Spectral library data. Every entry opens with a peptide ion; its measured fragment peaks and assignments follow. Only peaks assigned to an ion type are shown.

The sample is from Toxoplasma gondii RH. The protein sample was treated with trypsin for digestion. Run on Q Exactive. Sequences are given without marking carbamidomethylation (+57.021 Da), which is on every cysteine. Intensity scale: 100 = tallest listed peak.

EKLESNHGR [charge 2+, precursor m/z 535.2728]
102.055 <2> = a1
110.071 <7> = Imm-H
112.087 <2> = Imm-R-NH3
175.119 <9> = y1
232.140 <12> = y2
240.134 <52> = b2-H2O
243.133 <2> = LE internal
258.143 <8> = b2
353.217 <12> = b3-H2O
369.200 <11> = y3
371.228 <16> = b3
406.703 <14> = y7 2+
462.237 <2> = y8-NH3 2+
470.749 <19> = y8 2+
482.263 <2> = b4-H2O
483.239 <12> = y4
526.266 <100> = p-H2O 2+
570.273 <39> = y5
681.306 <8> = y6-H2O
699.315 <54> = y6
795.374 <4> = y7-NH3
812.397 <77> = y7
Confidence in the match: 0.99